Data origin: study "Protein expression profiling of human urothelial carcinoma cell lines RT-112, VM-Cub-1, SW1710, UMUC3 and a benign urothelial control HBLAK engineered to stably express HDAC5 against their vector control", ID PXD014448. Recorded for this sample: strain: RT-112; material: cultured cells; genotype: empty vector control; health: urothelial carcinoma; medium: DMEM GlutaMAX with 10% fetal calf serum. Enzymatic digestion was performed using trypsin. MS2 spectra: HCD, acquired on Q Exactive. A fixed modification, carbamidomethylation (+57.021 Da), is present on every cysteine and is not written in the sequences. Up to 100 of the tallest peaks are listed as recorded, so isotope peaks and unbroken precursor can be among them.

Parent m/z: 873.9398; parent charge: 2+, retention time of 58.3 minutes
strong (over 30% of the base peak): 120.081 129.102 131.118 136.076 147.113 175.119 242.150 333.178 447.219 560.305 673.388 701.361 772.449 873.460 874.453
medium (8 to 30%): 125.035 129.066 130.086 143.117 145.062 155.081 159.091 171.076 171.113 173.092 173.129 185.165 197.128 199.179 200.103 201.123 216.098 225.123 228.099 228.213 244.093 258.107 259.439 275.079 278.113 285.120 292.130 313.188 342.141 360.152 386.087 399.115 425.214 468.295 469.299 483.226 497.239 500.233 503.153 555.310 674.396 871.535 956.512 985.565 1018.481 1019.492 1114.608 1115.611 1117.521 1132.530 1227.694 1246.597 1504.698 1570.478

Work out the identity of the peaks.
129.102	y1-H2O
130.086	y1-NH3
145.062	b2
147.113	y1
228.099	b3-H2O
313.188	internal NVV
333.178	y3
342.141	b4-H2O
360.152	b4
447.219	y4
503.153	b5-NH3
560.305	y5
673.388	y6
674.396	y6 isotope
772.449	y7
871.535	y8
985.565	y9
1114.608	y10
1115.611	y10 isotope
1227.694	y11

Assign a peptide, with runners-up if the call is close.
1) SGTNCLENVVILNGEK - 99%

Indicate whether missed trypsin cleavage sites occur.
Missed sites: 0.

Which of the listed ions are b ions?
b2 and b4.

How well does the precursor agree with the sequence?
The calculated m/z comes out at 873.9382, for an error of +1.9 ppm.